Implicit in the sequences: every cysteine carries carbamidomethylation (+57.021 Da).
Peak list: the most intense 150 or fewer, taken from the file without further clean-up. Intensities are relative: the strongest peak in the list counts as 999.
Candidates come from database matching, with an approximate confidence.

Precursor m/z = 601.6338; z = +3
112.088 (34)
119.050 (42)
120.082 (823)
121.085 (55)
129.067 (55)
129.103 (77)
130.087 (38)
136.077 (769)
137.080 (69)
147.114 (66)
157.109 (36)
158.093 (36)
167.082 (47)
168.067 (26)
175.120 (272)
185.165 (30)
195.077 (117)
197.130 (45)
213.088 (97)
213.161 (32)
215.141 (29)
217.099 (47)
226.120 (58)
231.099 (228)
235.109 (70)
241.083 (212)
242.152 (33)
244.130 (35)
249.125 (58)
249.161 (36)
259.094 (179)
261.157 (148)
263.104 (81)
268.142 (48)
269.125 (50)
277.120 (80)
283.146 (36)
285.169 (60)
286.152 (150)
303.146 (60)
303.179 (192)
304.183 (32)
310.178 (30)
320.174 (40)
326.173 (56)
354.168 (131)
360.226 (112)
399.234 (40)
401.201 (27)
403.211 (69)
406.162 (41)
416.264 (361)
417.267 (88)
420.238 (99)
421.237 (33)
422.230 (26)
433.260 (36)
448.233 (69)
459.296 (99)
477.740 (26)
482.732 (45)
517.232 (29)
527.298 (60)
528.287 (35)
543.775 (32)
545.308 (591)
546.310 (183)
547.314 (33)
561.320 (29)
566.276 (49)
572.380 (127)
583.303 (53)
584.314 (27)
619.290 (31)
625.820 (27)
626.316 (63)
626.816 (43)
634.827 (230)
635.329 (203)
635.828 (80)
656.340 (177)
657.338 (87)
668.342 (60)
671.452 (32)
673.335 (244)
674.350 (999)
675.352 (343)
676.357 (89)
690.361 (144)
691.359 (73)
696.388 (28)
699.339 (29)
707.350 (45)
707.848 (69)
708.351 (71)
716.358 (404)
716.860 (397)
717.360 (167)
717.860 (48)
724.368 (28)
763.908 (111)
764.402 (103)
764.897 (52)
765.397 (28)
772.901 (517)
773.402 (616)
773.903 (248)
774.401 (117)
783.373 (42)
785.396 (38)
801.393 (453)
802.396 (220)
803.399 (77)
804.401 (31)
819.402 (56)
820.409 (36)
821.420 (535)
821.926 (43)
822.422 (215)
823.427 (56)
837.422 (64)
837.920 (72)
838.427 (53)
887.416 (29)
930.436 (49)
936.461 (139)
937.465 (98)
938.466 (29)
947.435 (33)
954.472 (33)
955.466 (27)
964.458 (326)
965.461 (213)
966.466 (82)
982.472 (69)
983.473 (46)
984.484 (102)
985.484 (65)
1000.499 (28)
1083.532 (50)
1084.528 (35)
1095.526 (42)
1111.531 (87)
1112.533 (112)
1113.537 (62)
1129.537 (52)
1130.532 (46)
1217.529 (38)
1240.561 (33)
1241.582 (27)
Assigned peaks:
  175.12 y1
  303.18 y2
  416.26 y3
  545.31 y4
  674.35 y5
  821.42 y6
  984.48 y7
  1112.53 y8
  634.83 y9++
  716.36 y10++
  772.90 y11++
  837.42 y12++
  259.09 b2
  819.40 b6
  982.47 b7
  1129.54 b8
  157.11 y1-H2O
  158.09 y1-NH3
  285.17 y2-H2O
  286.15 y2-NH3
  399.23 y3-NH3
  527.30 y4-H2O
  656.34 y5-H2O
  1095.53 y8-NH3
  625.82 y9-H2O++
  626.32 y9-NH3++
  707.35 y10-H2O++
  707.85 y10-NH3++
  241.08 b2-H2O
  354.17 b3-H2O
  517.23 b4-H2O
  673.34 b5-H2O
  801.39 b6-H2O
  401.20 b6-H2O++
  964.46 b7-H2O
  482.73 b7-H2O++
  1111.53 b8-H2O
  1240.56 b9-H2O
  231.10 a2
  954.47 a7
  242.15 internal IQ
  249.13 internal FE-CO
  277.12 internal FE
  320.17 internal YR
  406.16 internal FEE
  433.26 internal LYR
  448.23 internal YRQ
  561.32 internal LYRQ
  112.09 immonium R-NH3
  120.08 immonium F
  136.08 immonium Y
  121.09 immonium F isotope
  137.08 immonium Y isotope
  304.18 y2 isotope
  417.27 y3 isotope
  546.31 y4 isotope
  547.31 y4 2nd isotope
  626.82 y9-NH3++ isotope
  635.33 y9++ isotope
  635.83 y9++ 2nd isotope
  657.34 y5-H2O isotope
  675.35 y5 isotope
  676.36 y5 2nd isotope
  708.35 y10-NH3++ isotope
  716.86 y10++ isotope
  717.36 y10++ 2nd isotope
  717.86 y10++ 3rd isotope
  773.40 y11++ isotope
  773.90 y11++ 2nd isotope
  774.40 y11++ 3rd isotope
  802.40 b6-H2O isotope
  803.40 b6-H2O 2nd isotope
  804.40 b6-H2O 3rd isotope
  820.41 b6 isotope
  822.42 y6 isotope
  823.43 y6 2nd isotope
  837.92 y12++ isotope
  838.43 y12++ 2nd isotope
  965.46 b7-H2O isotope
  966.47 b7-H2O 2nd isotope
  983.47 b7 isotope
  985.48 y7 isotope
  1113.54 y8 isotope
  1130.53 b8 isotope
Peptide call: EELYRQYFEEIQR, probability 99%
Formula: C81H119N21O26 | Precursor error: +8.9 ppm | Explained intensity: 79% | Bonds covered: 12 of 12 | Precursor neutral mass: 1801.880 Da | Order not shown by the fragments: none

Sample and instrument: Derived from Homo sapiens. Protease: trypsin. Which fragmentation method? HCD.